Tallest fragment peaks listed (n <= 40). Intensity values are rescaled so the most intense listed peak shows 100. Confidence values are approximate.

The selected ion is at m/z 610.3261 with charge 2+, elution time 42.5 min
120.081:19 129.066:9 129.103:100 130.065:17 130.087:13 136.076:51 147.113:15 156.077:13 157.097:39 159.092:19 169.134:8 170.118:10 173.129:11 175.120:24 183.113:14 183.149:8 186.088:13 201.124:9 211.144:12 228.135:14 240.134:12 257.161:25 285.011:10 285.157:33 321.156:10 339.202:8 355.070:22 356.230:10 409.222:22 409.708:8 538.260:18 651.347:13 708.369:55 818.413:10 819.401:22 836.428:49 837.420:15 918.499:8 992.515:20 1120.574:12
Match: VGAGVQGIEAYR [almost certain]
Modified residues: none | Chemical formula: C53H86N16O17 | Monoisotopic mass: 1218.6357 Da | Precursor error: +1.6 ppm | Share of listed intensity explained: 68% | Cleavages seen: 10 of 11 | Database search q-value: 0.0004 | Stretches of unproven order: A10-Y11
Ion assignments:
120.081 19 ?
129.066 9 int. GA
129.103 100 a(2)
130.065 17 ?
130.087 13 ?
136.076 51 imm. Y
147.113 15 ?
156.077 13 ?
157.097 39 b(2)
159.092 19 ?
169.134 8 ?
170.118 10 ?
173.129 11 ?
175.120 24 y(1)
183.113 14 ?
183.149 8 ?
186.088 13 int. QG
201.124 9 ?
211.144 12 ?
228.135 14 b(3)
240.134 12 ?
257.161 25 a(4)
285.011 10 ?
285.157 33 b(4)
321.156 10 y(2)-NH3
339.202 8 ?
355.070 22 ?
356.230 10 ?
409.222 22 y(3)
409.708 8 y(7)-H2O++
538.260 18 y(4)
651.347 13 y(5)
708.369 55 y(6)
818.413 10 y(7)-H2O
819.401 22 y(7)-NH3
836.428 49 y(7)
837.420 15 ?
918.499 8 ?
992.515 20 y(9)
1120.574 12 y(11)

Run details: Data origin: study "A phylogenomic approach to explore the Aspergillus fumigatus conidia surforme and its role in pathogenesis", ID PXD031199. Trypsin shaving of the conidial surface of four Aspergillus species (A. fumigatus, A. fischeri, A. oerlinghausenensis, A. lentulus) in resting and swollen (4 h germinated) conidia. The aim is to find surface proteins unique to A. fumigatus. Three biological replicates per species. Sample details: material: conidial surface peptides (trypsin shaving); medium: potato dextrose agar. Digested with trypsin. Tandem mass spectra were obtained on Q Exactive HF.